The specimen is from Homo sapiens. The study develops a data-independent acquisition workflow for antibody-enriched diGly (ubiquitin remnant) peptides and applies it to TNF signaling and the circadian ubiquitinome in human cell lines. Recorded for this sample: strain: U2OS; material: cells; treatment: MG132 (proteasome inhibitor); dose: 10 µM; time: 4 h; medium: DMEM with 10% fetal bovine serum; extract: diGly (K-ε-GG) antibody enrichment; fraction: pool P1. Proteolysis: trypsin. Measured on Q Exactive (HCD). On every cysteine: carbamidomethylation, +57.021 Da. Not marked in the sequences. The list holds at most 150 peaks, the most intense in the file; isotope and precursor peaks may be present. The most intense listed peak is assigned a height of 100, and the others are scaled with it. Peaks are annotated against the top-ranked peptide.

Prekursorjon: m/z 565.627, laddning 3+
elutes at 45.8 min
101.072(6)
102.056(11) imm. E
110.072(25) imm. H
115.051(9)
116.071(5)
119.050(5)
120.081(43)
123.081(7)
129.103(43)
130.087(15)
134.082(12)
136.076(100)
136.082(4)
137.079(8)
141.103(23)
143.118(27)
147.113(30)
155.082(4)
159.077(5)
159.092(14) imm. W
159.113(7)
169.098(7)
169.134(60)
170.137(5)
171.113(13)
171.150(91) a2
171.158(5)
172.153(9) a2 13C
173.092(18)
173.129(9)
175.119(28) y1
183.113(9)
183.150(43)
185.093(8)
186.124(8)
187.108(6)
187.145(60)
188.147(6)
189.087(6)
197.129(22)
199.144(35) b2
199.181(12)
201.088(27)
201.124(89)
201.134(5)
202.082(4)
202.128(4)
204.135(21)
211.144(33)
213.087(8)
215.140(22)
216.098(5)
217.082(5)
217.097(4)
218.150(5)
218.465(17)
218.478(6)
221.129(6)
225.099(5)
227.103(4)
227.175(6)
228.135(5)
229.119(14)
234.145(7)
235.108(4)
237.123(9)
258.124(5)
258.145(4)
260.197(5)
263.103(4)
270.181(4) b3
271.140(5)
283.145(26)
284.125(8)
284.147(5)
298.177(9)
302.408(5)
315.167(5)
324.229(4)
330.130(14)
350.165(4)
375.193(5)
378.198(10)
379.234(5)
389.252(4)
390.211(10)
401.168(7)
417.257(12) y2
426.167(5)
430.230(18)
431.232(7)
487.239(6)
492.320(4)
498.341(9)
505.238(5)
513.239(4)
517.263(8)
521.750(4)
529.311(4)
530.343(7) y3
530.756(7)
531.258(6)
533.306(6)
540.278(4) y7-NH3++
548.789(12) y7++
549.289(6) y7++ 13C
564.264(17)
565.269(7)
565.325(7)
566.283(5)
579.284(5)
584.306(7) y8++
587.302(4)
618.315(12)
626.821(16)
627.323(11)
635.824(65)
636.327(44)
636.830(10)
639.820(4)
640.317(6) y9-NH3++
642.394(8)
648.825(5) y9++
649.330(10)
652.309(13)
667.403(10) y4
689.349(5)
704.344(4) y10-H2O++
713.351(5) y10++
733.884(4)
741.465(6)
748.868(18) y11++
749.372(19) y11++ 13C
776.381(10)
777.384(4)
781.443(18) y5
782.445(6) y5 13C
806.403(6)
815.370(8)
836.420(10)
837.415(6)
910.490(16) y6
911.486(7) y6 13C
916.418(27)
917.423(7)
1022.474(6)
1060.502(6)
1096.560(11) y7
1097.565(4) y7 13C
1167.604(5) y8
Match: VVAEEAWENHLK(+114.04)R
Assignment confidence: 99%
Calculated mass: 1693.8536 Da; Explained intensity: 21%; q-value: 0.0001; Species: Homo sapiens; Measured neutral mass: 1693.859 Da